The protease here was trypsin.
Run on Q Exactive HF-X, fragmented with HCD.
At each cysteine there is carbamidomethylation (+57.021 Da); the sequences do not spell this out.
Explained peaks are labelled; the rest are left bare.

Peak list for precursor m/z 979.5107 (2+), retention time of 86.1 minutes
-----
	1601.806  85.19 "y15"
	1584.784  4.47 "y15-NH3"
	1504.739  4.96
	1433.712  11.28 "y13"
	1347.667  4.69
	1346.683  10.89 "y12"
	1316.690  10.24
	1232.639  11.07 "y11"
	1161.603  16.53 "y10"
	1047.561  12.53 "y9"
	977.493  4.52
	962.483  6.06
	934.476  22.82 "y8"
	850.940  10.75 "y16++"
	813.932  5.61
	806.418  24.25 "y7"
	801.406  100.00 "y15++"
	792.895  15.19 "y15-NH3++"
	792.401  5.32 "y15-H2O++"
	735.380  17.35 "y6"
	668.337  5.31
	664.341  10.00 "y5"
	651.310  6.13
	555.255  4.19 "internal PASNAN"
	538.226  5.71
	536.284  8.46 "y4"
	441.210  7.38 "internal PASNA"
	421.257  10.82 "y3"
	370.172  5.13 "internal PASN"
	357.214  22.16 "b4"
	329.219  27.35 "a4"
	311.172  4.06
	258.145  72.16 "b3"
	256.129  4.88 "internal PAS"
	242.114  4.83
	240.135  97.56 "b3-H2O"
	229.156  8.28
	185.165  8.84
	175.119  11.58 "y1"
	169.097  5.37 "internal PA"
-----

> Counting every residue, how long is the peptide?
Number of residues: 19.

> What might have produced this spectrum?
GSLVPASNANLQAAQDFVR
ID confidence: near certain

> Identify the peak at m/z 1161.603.
Ion y10 is the peak at m/z 1161.603: the last 10 residues (NLQAAQDFVR), charge 1+.

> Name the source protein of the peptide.
Inter-alpha-trypsin inhibitor heavy chain H1 (Itih1, Q61702), residues 339 to 357.

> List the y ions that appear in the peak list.
y1, y3, y4, y5, y6, y7, y8, y9, y10, y11, y12, y13, y15 and y16.